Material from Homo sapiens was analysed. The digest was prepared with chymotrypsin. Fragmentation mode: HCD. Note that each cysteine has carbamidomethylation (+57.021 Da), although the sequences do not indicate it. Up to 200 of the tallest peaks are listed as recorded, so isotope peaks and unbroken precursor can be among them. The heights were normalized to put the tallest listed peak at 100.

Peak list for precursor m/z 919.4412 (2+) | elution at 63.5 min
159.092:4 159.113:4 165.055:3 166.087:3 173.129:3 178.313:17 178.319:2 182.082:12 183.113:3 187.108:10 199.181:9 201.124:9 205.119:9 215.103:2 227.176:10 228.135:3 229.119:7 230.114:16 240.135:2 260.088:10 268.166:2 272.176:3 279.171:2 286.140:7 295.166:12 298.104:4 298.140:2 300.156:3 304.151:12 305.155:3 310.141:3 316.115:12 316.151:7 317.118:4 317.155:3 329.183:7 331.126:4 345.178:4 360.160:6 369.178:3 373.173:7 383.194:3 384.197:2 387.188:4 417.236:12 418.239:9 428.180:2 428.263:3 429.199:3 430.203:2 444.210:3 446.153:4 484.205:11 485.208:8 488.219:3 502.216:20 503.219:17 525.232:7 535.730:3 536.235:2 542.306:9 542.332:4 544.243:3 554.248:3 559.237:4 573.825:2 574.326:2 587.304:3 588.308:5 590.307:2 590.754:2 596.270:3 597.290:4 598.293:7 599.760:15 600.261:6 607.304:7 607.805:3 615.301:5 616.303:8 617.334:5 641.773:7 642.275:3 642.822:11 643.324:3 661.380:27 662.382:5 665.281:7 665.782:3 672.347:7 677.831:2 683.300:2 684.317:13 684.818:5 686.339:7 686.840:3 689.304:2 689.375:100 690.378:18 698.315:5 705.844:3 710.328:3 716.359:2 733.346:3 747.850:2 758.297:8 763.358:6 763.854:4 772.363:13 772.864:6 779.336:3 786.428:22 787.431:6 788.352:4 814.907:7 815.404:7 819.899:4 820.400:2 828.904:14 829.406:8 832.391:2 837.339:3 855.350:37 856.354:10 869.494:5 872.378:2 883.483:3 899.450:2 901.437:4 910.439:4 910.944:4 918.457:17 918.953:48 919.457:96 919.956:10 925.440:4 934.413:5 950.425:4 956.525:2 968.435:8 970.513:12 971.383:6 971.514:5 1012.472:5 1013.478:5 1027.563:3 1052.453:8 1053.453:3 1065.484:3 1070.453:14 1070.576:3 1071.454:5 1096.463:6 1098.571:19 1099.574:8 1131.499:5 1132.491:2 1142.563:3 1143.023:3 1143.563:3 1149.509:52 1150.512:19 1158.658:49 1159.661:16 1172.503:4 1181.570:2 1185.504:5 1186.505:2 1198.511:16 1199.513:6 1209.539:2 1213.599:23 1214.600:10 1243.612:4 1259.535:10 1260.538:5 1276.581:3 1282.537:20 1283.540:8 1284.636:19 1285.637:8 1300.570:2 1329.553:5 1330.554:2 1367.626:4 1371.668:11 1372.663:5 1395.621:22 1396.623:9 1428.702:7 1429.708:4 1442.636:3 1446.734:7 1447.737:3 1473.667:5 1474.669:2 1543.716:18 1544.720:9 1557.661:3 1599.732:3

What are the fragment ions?
y1 +Y: 182.082
y2 +L: 295.166
y5 +SGD: 554.248
y10: 1052.453
y11 +P: 1149.509
b2 +VT: 201.124
b4 +AR: 428.263
b5 +N: 542.306
b6 +F: 689.375
b7 +P: 786.428
b8 +P: 883.483
b9 +S: 970.513
b10 +Q: 1098.571
b11 +D: 1213.599
b11^2+: 607.304
b12 +A: 1284.636
b12^2+: 642.822
b13 +S: 1371.668
b13^2+: 686.339
b14 +G: 1428.702
b15 +D: 1543.716
b15^2+: 772.363
b16^2+ +L: 828.904
y11-H2O: 1131.499
b2-H2O: 183.113
b6-NH3: 672.347
b11-H2O^2+: 598.293
b13-NH3^2+: 677.831
b14-H2O^2+: 705.844
b15-H2O^2+: 763.358
b16-H2O^2+: 819.899
a2: 173.129
a6: 661.380
a10: 1070.576
prec-H2O^2+: 910.439
internal DL: 229.119
internal SGD: 260.088
internal GDL: 286.140
internal SQD: 331.126
internal SGDL: 373.173
internal PSQD: 428.180
internal PPSQD: 525.232
internal PPSQDA: 596.270
b11^2+ isotope: 607.805
b12^2+ isotope: 643.324
a6 isotope: 662.382
b13^2+ isotope: 686.840
b6 isotope: 690.378
b15-H2O^2+ isotope: 763.854
b15^2+ isotope: 772.864
b7 isotope: 787.431
b16-H2O^2+ isotope: 820.400
b16^2+ isotope: 829.406
prec-H2O^2+ isotope: 910.944
b9 isotope: 971.514
y10 isotope: 1053.453
b10 isotope: 1099.574
y11 isotope: 1150.512
b11 isotope: 1214.600
b12 isotope: 1285.637
b13 isotope: 1372.663
b14 isotope: 1429.708
b15 isotope: 1544.720

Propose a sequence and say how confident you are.
VTARNFPPSQDASGDLY
Reliability: near certain

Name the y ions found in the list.
y1, y2, y5, y10 and y11.

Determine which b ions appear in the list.
b2, b4, b5, b6, b7, b8, b9, b10, b11, b12, b13, b14, b15 and b16.

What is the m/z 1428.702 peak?
m/z 1428.702 = b14; the first 14 residues (VTARNFPPSQDASG), charge 1+.